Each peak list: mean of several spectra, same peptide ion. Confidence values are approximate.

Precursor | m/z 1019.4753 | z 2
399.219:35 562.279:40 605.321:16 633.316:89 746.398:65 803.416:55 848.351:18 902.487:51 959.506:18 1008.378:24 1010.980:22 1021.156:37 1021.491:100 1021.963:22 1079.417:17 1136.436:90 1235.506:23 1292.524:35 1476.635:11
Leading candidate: DVALYALGVGAC[Carbamidomethyl]GDDAVDEK
Estimated confidence: 90%
Modified residues: carbamidomethylation on C12; Calculated monoisotopic mass: 2036.9361 Da; Explained intensity: 76%; Backbone bonds with an ion: 9 of 19; Residues the ladder does not order: D1-L4, G13-K20
Ions assigned: y11 (1136.436), b6 (633.316), b7 (746.398), b8 (803.416), b9 (902.487), b5 (562.279), b4 (399.219), y13 (1292.524), y9 (1008.378), y12 (1235.506), y8 (848.351), b10 (959.506), y10 (1079.417), a6 (605.321), y15 (1476.635)

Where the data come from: The sample was taken from Zea mays. For these spectra the fragmentation method was CID.